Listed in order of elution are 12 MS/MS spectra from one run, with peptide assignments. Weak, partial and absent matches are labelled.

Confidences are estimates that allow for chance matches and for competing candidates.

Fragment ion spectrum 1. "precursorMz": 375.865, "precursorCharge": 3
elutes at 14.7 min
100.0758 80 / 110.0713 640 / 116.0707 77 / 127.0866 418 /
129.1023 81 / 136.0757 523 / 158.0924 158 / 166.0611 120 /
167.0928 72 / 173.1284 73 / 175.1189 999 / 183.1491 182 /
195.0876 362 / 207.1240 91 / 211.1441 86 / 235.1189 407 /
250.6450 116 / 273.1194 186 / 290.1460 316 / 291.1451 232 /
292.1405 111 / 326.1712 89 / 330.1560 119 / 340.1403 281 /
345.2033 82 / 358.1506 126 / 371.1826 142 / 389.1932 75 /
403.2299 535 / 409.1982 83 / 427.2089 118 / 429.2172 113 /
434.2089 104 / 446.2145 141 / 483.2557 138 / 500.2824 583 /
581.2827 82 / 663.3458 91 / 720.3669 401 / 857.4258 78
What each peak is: y1 (175.1189), y2 (290.1460), y3 (403.2299), y4 (500.2824), y4 2+ (250.6450), y5 (663.3458), y6 (720.3669), y7 (857.4258), y7 2+ (429.2172), y1-NH3 (158.0924), y2-NH3 (273.1194), y4-NH3 (483.2557), b3-NH3 (389.1932), b4-NH3 (446.2145), HG-CO internal (167.0928), PL-CO internal (183.1491), HG internal (195.0876), PH-CO internal (207.1240), PL internal (211.1441), PH internal (235.1189), PHG internal (292.1405), PLD internal (326.1712), HGY internal (358.1506), H immonium (110.0713), Y immonium (136.0757)
Proposed peptide: K(+43.01)PHGYPLDR
Estimated confidence: likely, 70%
Also possible: (+43.01)-KPHGYPLDR (unlikely, 20%)
Precursor neutral mass: 1124.573 Da

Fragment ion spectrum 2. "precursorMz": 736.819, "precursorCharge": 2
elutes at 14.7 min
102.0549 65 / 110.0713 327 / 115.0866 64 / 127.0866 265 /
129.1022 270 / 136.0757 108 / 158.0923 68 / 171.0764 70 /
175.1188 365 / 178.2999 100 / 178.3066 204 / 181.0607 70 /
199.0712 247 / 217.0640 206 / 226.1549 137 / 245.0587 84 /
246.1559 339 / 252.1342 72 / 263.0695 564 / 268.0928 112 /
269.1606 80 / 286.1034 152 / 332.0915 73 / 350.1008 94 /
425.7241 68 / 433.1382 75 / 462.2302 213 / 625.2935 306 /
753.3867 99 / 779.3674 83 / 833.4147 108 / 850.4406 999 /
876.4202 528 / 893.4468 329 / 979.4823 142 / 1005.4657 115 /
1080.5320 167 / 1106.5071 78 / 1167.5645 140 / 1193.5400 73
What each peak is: nothing assigned
Proposed peptide: unassigned
Precursor neutral mass: 1471.623 Da

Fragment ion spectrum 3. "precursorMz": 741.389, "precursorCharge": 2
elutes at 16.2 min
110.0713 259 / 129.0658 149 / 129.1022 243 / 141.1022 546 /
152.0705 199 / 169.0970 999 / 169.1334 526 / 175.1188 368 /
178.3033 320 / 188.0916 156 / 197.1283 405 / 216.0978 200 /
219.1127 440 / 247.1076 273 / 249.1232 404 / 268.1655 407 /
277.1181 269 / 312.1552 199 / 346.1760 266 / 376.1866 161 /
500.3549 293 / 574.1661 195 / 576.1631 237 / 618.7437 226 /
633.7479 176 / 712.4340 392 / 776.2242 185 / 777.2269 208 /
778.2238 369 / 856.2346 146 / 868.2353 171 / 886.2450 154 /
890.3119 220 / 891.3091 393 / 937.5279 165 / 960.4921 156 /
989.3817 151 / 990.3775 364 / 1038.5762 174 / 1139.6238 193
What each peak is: y1 (175.1188), y4 (500.3549), y6 (712.4340), b2 (129.0658), b3 (216.0978), H immonium (110.0713)
Proposed peptide: GASQTTSHPDVIIR
Estimated confidence: possible, 55%
Precursor neutral mass: 1480.763 Da

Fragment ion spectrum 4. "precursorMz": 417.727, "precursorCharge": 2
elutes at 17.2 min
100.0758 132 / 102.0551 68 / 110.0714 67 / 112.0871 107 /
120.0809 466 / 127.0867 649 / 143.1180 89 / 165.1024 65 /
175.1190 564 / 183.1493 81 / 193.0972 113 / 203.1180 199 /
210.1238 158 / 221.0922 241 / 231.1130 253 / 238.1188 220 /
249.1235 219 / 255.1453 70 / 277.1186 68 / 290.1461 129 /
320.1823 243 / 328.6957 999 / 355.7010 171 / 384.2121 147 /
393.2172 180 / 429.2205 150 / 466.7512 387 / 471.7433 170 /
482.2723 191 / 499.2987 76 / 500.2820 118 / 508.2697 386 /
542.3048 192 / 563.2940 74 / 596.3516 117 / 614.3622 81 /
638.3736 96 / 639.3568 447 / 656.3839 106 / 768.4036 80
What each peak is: nothing assigned
Proposed peptide: unidentified
Precursor neutral mass: 833.439 Da

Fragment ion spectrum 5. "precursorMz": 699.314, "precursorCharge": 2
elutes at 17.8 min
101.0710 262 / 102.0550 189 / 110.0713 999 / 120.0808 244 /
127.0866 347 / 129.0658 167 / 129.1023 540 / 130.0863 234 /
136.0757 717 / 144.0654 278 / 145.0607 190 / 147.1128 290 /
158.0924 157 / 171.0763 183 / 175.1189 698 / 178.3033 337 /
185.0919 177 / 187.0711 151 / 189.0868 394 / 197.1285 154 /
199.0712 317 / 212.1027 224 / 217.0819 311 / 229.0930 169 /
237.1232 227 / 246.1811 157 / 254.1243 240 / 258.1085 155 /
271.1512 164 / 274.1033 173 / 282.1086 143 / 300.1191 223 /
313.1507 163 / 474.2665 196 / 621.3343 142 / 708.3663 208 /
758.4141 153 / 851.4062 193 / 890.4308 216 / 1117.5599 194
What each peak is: y1 (147.1128), y2 (246.1811), y4 (474.2665), y5 (621.3343), y6 (708.3663), b2 (217.0819), y1-H2O (129.1023), y1-NH3 (130.0863), b2-H2O (199.0712), b3-H2O (300.1191), a2 (189.0868), Q immonium (101.0710), E immonium (102.0550), F immonium (120.0808)
Proposed peptide: DTTDQESFNNVK
Estimated confidence: confident, 99%
PTMs: none
Bond coverage: 6 of 11
Precursor neutral mass: 1396.613 Da
Residues whose order the peaks leave open: D1-T2, T3-E6

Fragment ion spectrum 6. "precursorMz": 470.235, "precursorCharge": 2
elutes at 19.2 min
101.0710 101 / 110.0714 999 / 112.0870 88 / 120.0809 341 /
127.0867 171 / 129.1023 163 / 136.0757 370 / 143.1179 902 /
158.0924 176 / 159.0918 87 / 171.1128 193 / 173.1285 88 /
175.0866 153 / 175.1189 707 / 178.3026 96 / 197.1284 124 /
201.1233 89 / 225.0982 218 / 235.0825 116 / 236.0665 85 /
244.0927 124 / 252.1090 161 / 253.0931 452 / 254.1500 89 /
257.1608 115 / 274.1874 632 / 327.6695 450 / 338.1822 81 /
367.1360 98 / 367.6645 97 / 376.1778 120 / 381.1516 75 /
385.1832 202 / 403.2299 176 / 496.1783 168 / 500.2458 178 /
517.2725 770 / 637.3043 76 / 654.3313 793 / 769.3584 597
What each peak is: y1 (175.1189), y2 (274.1874), y3 (403.2299), y4 (517.2725), y5 (654.3313), y5 2+ (327.6695), y6 (769.3584), y6 2+ (385.1832), b2 (171.1128), y1-NH3 (158.0924), y2-NH3 (257.1608), y4-NH3 (500.2458), y5-NH3 (637.3043), y6-H2O 2+ (376.1778), a2 (143.1179), DH-CO internal (225.0982), NE internal (244.0927), HN internal (252.1090), DH internal (253.0931), DHN internal (367.1360), HNE internal (381.1516), DHNE internal (496.1783), H immonium (110.0714), R-NH3 immonium (112.0870)
Proposed peptide: AVDHNEVR
Estimated confidence: confident, 99%
PTMs: none
Bond coverage: 6 of 7
Precursor neutral mass: 938.455 Da
Residues whose order the peaks leave open: A1-V2

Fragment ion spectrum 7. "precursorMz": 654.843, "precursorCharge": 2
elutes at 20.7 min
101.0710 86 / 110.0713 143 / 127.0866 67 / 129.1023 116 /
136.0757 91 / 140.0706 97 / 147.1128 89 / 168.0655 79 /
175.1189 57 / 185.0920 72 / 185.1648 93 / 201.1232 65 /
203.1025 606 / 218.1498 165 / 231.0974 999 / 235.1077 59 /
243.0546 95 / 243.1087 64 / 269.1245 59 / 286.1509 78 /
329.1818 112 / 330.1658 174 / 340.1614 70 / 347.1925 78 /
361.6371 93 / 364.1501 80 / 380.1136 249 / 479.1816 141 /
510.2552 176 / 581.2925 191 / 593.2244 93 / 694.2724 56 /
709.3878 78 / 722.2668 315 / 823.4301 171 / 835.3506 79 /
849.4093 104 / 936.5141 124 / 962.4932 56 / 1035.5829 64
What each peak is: nothing assigned
Proposed peptide: not identified
Precursor neutral mass: 1307.671 Da

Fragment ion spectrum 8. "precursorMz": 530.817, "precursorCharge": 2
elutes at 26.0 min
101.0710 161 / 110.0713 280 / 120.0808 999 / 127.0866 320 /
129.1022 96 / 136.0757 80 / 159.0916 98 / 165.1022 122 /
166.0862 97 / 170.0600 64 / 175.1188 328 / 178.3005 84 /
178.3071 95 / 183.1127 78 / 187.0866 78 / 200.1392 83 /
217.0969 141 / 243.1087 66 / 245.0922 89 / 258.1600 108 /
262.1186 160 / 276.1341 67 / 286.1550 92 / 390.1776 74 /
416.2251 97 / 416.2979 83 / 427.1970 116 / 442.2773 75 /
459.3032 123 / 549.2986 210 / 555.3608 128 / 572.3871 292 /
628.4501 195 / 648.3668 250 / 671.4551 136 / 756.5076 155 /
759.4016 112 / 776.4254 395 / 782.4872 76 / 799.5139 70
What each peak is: y1 (175.1188), y3 (459.3032), y4 (572.3871), y5 (671.4551), y6 (799.5139), b2 (262.1186), b3 (390.1776), y3-NH3 (442.2773), y4-NH3 (555.3608), y6-NH3 (782.4872), b2-NH3 (245.0922), NQ internal (243.1087), Q immonium (101.0710), F immonium (120.0808)
Proposed peptide: FNQVILK(+43.01)R
Estimated confidence: probable, 90%
PTMs: carbamylation on K7
Bond coverage: 5 of 7
Precursor neutral mass: 1059.619 Da
Residues whose order the peaks leave open: F1-N2, L6-K7

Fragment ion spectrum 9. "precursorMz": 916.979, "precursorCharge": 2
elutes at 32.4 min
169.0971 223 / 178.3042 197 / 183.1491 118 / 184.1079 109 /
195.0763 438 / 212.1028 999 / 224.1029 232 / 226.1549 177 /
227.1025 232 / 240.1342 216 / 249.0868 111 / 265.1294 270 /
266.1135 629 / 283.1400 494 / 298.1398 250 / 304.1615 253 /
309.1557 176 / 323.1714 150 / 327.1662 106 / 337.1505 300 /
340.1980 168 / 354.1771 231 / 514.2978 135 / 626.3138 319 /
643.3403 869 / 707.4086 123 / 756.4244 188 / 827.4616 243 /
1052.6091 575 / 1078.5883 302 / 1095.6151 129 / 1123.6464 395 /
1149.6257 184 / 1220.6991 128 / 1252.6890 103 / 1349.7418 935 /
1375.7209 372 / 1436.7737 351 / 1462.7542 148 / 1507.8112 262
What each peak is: nothing assigned
Proposed peptide: no reliable match
Precursor neutral mass: 1831.943 Da

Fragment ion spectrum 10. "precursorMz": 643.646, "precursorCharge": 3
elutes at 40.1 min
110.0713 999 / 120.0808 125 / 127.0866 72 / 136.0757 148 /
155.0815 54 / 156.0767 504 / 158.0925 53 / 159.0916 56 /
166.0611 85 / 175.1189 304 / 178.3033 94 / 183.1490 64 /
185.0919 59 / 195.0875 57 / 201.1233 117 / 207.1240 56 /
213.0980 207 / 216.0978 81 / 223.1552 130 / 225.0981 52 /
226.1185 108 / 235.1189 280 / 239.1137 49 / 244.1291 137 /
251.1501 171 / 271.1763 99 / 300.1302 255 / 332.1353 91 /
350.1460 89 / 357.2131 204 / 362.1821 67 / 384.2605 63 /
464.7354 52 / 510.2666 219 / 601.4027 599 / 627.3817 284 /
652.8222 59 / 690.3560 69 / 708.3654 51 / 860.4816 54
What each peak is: y1 (156.0767), y2 (213.0980), y3 (300.1302), y5 (510.2666), b3 (350.1460), y2-H2O (195.0875), b3-H2O (332.1353), a2 (185.0919), LS internal (201.1233), PH-CO internal (207.1240), HL-CO internal (223.1552), SH internal (225.0981), PH internal (235.1189), HT internal (239.1137), HL internal (251.1501), H immonium (110.0713), F immonium (120.0808)
Proposed peptide: DPHLEQLSHTFNPLSGH
Estimated confidence: probable, 90%
PTMs: none
Bond coverage: 5 of 16
Precursor neutral mass: 1927.916 Da
Residues whose order the peaks leave open: D1-H3, L4-N12, P13-L14

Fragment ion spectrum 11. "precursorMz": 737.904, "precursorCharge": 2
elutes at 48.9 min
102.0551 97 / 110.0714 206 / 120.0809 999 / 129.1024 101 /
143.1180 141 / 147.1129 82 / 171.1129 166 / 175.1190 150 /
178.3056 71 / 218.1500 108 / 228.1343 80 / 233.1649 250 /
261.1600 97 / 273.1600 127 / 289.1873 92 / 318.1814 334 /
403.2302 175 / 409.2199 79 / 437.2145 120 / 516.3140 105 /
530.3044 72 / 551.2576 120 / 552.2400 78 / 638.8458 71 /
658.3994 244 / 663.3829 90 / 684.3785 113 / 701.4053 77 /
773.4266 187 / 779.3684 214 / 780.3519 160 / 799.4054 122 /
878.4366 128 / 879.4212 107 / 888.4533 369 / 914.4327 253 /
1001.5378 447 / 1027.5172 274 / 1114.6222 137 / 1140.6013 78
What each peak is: nothing assigned
Proposed peptide: not identified
Precursor neutral mass: 1473.793 Da

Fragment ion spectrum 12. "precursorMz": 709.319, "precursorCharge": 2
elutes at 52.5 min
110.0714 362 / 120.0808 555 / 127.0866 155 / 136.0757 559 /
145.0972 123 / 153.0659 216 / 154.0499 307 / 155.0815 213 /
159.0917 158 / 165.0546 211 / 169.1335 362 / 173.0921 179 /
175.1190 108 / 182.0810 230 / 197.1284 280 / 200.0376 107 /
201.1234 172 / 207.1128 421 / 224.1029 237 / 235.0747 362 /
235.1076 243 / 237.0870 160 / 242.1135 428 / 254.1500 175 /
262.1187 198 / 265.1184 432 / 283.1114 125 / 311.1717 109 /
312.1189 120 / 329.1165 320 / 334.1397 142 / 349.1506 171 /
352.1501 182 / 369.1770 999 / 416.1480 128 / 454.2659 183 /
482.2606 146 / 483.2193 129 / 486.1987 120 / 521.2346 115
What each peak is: y1 (182.0810), y2 (329.1165), y3 (416.1480), b2 (173.0921), b5 (521.2346), y2-CH4SO (265.1184), y3-CH4SO (352.1501), b2-H2O (155.0815), b3-H2O (242.1135), a2 (145.0972), PVG internal (254.1500), NPV internal (311.1717), SFN internal (349.1506), PVGD internal (369.1770), PVGDI internal (482.2606), F immonium (120.0808), Y immonium (136.0757)
Proposed peptide: ATSFNPVGDISM(+15.99)Y
Estimated confidence: probable, 85%
PTMs: oxidation on M12
Bond coverage: 5 of 12
Precursor neutral mass: 1416.623 Da
Residues whose order the peaks leave open: A1-T2, S3-N5, P6-I10

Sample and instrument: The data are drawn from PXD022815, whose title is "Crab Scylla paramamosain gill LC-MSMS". The specimen is from Scylla paramamosain. Digestion: trypsin. The instrument was Orbitrap Fusion Lumos, and the fragmentation method was HCD.